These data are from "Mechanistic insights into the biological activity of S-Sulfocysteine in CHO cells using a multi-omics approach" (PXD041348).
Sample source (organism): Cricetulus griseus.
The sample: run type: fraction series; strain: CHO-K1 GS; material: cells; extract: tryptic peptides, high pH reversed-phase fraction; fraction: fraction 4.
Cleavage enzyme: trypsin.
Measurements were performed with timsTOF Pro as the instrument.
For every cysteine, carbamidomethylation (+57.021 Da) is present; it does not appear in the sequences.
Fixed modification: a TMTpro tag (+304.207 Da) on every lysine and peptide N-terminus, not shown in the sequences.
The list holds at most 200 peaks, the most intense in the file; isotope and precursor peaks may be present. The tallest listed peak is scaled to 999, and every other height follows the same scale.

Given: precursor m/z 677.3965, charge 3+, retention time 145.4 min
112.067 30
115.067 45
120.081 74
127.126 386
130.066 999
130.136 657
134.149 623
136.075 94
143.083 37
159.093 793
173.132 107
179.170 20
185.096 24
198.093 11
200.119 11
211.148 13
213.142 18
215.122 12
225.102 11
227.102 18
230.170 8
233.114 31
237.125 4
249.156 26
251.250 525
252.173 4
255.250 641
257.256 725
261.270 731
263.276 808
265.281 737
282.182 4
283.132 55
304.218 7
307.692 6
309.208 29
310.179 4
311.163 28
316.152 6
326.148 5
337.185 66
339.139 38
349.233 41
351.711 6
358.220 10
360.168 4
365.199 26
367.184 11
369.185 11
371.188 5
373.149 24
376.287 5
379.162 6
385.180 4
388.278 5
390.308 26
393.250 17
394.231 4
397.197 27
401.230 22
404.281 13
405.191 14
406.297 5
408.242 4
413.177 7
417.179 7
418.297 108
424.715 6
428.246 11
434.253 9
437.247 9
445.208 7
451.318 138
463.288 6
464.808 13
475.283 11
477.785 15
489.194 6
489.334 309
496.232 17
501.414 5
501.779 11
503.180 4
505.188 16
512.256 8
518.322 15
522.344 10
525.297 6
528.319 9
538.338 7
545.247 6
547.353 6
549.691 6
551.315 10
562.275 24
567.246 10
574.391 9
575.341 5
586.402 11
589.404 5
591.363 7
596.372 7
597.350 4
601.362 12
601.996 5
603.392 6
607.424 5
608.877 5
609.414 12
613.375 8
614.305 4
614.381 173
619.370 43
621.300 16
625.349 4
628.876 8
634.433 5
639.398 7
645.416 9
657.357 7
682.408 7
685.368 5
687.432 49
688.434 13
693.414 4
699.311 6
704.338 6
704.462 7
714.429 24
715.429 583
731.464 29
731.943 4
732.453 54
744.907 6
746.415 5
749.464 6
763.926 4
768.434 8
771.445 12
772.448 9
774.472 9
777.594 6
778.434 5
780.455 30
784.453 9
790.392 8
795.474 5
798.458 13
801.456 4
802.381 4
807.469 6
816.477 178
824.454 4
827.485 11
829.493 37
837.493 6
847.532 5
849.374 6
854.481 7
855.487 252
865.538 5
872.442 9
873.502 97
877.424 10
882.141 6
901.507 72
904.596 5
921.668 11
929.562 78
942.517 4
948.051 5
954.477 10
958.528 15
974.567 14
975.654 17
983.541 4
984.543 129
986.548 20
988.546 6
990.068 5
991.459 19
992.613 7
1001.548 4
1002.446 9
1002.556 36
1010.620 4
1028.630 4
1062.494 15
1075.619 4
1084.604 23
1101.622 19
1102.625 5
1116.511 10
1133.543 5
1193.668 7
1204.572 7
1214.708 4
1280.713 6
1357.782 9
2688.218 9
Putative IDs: {"LAPEWTVITTYK": 0.99}
Modifications: only the fixed ones | Molecular formula: C84[13C]14H154N16[15N]4O25 | Calculated monoisotopic mass: 2029.1745 Da | Error: -3.4 ppm | Matched intensity: 37% | Bonds covered: 10 of 11 | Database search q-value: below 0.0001 | Protein match: NADH dehydrogenase [ubiquinone] flavoprotein 3, mitochondrial (Ndufv3, G3HLE5) | Order taken from the database: P3-E4
Labelled peaks: [(451.318, "y1"), (614.381, "y2"), (307.692, "y2^2"), (358.220, "y3^2"), (816.477, "y4"), (929.562, "y5"), (1028.630, "y6"), (418.297, "b1"), (489.334, "b2"), (715.429, "b4"), (901.507, "b5"), (1002.556, "b6"), (1101.622, "b7"), (1214.708, "b8"), (596.372, "y2-H2O"), (597.350, "y2-NH3"), (798.458, "y4-H2O"), (1010.620, "y6-H2O"), (984.543, "b6-H2O"), (687.432, "a4"), (417.179, "int EWT"), (136.075, "imm. Y"), (159.093, "imm. W"), (127.126, "reporter"), (130.136, "reporter"), (134.149, "reporter"), (688.434, "a4 M+1"), (1102.625, "b7 M+1")]